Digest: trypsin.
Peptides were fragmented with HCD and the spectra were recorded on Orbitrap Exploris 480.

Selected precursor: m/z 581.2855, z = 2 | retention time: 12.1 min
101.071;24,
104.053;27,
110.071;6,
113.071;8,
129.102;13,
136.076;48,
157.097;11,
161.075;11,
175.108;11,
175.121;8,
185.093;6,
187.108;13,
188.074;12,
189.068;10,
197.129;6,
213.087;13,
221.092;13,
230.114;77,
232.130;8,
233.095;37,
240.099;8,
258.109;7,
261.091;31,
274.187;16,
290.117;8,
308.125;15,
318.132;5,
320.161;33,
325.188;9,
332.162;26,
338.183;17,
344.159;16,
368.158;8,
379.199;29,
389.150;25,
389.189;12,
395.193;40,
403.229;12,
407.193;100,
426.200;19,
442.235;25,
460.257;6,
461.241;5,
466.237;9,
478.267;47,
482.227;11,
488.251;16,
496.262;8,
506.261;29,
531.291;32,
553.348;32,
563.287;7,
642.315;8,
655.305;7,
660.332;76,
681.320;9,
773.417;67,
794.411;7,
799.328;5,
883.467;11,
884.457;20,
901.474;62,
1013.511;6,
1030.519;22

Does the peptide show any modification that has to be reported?
No, there is none to report.

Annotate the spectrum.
[(175.121, "y1 +R"), (274.187, "y2 +V"), (403.229, "y3 +E"), (531.291, "y4 +Q"), (660.332, "y5 +E"), (773.417, "y6 +I"), (901.474, "y7 +Q"), (1030.519, "y8 +E"), (261.091, "b2 +ME"), (389.150, "b3 +Q"), (642.315, "y5-H2O"), (883.467, "y7-H2O"), (884.457, "y7-NH3"), (442.235, "y7-H2O^2"), (233.095, "a2"), (101.071, "immonium Q"), (104.053, "immonium M")]

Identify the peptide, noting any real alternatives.
MEQIEQEVR, near certain